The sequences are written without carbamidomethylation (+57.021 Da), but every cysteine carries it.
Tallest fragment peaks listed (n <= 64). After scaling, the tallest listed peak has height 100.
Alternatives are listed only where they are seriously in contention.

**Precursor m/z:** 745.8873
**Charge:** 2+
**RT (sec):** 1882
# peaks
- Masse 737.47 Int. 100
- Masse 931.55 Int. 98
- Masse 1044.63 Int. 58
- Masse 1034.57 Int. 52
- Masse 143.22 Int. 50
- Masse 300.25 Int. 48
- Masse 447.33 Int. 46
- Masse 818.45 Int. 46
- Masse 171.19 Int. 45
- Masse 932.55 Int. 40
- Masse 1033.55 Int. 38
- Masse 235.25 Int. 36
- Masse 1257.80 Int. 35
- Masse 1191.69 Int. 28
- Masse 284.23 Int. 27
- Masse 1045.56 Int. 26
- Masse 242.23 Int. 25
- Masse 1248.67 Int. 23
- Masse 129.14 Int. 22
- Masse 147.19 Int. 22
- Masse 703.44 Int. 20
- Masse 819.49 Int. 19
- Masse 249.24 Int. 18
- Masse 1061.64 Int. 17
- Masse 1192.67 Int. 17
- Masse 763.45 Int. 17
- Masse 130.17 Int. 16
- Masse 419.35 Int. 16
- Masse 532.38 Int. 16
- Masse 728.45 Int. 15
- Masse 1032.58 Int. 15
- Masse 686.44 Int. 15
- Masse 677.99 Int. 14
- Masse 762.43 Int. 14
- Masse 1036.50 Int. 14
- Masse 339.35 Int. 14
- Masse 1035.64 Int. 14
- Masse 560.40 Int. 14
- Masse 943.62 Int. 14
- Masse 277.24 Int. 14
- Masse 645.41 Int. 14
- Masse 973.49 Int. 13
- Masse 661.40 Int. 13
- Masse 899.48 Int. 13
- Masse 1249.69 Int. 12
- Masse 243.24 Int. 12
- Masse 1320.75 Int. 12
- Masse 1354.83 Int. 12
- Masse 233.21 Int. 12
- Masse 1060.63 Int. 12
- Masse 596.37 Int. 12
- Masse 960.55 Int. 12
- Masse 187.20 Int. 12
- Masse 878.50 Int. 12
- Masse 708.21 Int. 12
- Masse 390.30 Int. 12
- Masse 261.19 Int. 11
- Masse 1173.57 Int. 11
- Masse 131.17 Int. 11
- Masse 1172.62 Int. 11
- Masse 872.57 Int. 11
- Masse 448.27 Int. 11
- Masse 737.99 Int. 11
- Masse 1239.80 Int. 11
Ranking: {"GIEFILDQQYHK": "secure, 99%"}
Modified residues: none
Molecular formula: C69H103N17O20
Monoisotopic mass: 1489.7565 Da
Matched intensity: 48%
Cleavages seen: 8 of 11
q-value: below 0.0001
Source protein: Biotin/lipoyl attachment domain-containing protein (Nmar_0274, A9A342)
Order not fixed by the main ion series: G1-I2, Q8-Y10
Fragment matches: y_1-H2O at 129.14; a_2 at 143.22; y_1 at 147.19; b_2 at 171.19; y_2 at 284.23; b_3 at 300.25; a_4 at 419.35; y_3 or b_4 at 447.33; a_5 at 532.38; b_5 at 560.40; y_9^2+ at 596.37; y_5-NH3 at 686.44; y_5 at 703.44; y_6 at 818.45; y_6 iso1 at 819.49; b_8-NH3 at 899.48; y_7 at 931.55; y_7 iso1 at 932.55; y_8 at 1044.63; y_8 iso1 at 1045.56; y_9 at 1191.69; y_9 iso1 at 1192.67; y_10 at 1320.75

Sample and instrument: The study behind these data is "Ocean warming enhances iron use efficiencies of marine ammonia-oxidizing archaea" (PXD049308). Species of origin: Nitrosopumilus maritimus SCM1. Sample details: strain: SCM1; material: whole cells; medium: trace metal clean medium with 1 mM ammonia. Proteins were proteolysed with trypsin. The mass spectrometer was Orbitrap Fusion. Fragment m/z values are accurate only to about 0.5.